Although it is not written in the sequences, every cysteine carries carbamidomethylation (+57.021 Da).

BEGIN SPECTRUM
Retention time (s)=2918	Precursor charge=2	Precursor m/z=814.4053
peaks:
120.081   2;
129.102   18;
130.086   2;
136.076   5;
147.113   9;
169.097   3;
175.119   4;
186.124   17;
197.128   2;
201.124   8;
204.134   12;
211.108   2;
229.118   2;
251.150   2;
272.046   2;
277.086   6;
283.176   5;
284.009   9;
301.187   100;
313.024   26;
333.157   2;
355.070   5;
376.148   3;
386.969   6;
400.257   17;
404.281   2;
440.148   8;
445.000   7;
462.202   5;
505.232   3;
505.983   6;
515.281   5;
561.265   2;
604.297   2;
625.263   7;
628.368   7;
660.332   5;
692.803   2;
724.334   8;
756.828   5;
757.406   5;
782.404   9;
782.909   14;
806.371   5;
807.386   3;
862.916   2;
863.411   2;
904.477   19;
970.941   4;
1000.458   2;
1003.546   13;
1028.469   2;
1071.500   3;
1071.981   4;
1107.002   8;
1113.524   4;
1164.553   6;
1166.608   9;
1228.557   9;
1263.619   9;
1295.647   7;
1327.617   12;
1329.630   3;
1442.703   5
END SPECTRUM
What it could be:
* GKM[+15.9949]EYVFELDVPGK: 0.99
Modified residues: oxidation on M3 | Theoretical neutral mass: 1626.7963 Da | Bonds covered: 12 of 13 | Source protein: Protein FAN (NSMAF, Q92636) | Position in protein: 129-142 | Organism: Homo sapiens | Order not shown by the fragments: G1-K2
Peak identities:
301.187  y3
904.477  y8
129.102  y1-H2O
186.124  b2
400.257  y4
782.909  precursor-CH4SO^2 13C
1003.546  y9
204.134  y2
1327.617  b11
1166.608  y10
147.113  y1
1228.557  b10
782.404  precursor-CH4SO^2
1263.619  b11-CH4SO
201.124  int LD-CO
724.334  b6
440.148  int M[+15.9949]EY
1295.647  y11
625.263  b5
628.368  y6
277.086  int M[+15.9949]E
1164.553  b10-CH4SO
136.076  Y immonium
660.332  b6-CH4SO
757.406  y7
462.202  b4
1442.703  y12
515.281  y5
283.176  y3-H2O
1113.524  b9
505.232  int FELD
169.097  b2-NH3
130.086  y1-NH3
561.265  b5-CH4SO
120.081  F immonium
333.157  b3
1000.458  b8
197.128  int VP
229.118  int LD

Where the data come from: Derived from Homo sapiens. Enzymatic digestion was performed using trypsin. MS2 fragmentation method: HCD.